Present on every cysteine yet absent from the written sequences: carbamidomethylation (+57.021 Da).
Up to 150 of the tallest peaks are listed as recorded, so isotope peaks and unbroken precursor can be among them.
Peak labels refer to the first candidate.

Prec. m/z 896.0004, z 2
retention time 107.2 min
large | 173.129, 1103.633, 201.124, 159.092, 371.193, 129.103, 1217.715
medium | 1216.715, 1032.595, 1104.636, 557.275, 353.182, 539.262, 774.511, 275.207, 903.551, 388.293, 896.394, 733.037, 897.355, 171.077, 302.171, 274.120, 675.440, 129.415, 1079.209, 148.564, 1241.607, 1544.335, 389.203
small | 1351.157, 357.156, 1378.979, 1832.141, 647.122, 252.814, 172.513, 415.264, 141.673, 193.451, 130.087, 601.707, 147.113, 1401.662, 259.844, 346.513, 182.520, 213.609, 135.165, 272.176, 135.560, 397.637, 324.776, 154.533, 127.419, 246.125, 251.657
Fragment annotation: 129.103 [y1-H2O] | 130.087 [y1-NH3] | 147.113 [y1] | 159.092 [imm. W] | 173.129 [a2] | 201.124 [b2] | 246.125 [internal SW-CO] | 274.120 [internal SW] | 275.207 [y2] | 302.171 [b3] | 371.193 [b4-H2O] | 388.293 [y3] | 389.203 [b4] | 557.275 [b5-H2O] | 675.440 [y6] | 774.511 [y7] | 903.551 [y8] | 1032.595 [y9] | 1103.633 [y10] | 1104.636 [y10+i] | 1216.715 [y11] | 1217.715 [y11+i]
Peptide call: SITSWLAEEVSTVIKK
Estimated confidence: almost certain
Runners-up: none found
Mods: none | Molecular formula: C81H135N19O26 | Theoretical neutral mass: 1789.9826 Da | Precursor error: +2.1 ppm | Share of listed intensity explained: 66% | Precursor neutral mass: 1789.986 Da | Order not shown by the fragments: S1-I2, S11-V13

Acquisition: Digestion enzyme: trypsin. Instrument for these spectra: Q Exactive.